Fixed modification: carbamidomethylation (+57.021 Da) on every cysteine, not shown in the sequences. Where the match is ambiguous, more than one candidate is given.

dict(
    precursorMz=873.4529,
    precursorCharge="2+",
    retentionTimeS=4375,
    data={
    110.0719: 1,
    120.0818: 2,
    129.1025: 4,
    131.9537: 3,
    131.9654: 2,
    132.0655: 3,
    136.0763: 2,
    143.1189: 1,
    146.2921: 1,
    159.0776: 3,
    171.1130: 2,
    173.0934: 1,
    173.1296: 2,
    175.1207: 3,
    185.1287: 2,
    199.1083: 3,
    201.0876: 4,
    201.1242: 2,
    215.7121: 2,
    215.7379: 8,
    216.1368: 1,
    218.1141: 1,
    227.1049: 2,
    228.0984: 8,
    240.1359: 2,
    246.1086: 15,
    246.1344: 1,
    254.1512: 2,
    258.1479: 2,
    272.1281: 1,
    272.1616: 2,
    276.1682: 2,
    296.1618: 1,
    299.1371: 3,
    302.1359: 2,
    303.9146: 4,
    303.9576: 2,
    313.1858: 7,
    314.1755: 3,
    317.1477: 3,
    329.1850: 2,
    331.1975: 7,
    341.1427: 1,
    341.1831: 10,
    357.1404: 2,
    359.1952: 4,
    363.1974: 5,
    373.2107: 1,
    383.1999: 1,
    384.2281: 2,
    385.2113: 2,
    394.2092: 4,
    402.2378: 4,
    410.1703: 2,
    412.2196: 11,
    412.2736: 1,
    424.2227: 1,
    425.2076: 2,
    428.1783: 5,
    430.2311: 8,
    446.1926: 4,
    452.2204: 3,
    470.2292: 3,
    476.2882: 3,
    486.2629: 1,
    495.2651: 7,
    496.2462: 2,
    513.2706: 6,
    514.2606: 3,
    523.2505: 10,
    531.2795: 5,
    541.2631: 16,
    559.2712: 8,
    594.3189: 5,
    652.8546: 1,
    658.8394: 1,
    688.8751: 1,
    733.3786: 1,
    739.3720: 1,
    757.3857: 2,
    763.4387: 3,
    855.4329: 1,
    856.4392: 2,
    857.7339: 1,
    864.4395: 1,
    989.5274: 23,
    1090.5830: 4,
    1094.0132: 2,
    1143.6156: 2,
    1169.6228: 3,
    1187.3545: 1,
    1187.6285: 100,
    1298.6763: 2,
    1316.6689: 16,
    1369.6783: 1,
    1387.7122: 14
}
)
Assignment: TGSIAEPTPESSILSTR
Confidence: confident, 99%
Also possible: -
Mods: none; Molecular formula: C73H124N20O29; Monoisotopic mass: 1744.8843 Da; Mass error: +4.0 ppm; Share of listed intensity explained: 73%; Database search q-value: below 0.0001; Residues the ladder does not order: T1-G2, P9-E10, S11-I13
Assigned peaks: 175.1207 = y1 | 276.1682 = y2 | 363.1974 = y3 | 476.2882 = y4 | 763.4387 = y7 | 989.5274 = y9 | 495.2651 = y9++ | 1090.5830 = y10 | 1187.6285 = y11 | 594.3189 = y11++ | 1316.6689 = y12 | 658.8394 = y12++ | 1387.7122 = y13 | 159.0776 = b2 | 246.1086 = b3 | 359.1952 = b4 | 430.2311 = b5 | 559.2712 = b6 | 757.3857 = b8 | 486.2629 = y9-H2O++ | 1169.6228 = y11-H2O | 1298.6763 = y12-H2O | 1369.6783 = y13-H2O | 228.0984 = b3-H2O | 341.1831 = b4-H2O | 412.2196 = b5-H2O | 541.2631 = b6-H2O | 739.3720 = b8-H2O | 218.1141 = a3 | 331.1975 = a4 | 402.2378 = a5 | 531.2795 = a6 | 864.4395 = precursor-H2O++ | 171.1130 = internal PT-CO | 173.0934 = internal AE-CO | 173.1296 = internal SI-CO | 185.1287 = internal IA | 199.1083 = internal PT | 201.0876 = internal AE | 201.1242 = internal SI | 227.1049 = internal EP | 240.1359 = internal GSI-H2O | 254.1512 = internal SIA-H2O | 258.1479 = internal GSI | 272.1616 = internal SIA | 296.1618 = internal PTP | 329.1850 = internal GSIA | 425.2076 = internal EPTP

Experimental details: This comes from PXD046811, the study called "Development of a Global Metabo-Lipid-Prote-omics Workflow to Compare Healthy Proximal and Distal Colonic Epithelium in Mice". The sample under study is from Mus musculus. Experimental condition: genotype: wild type; health: healthy. Protease: trypsin. Note that the data were acquired on Q Exactive HF-X with HCD fragmentation.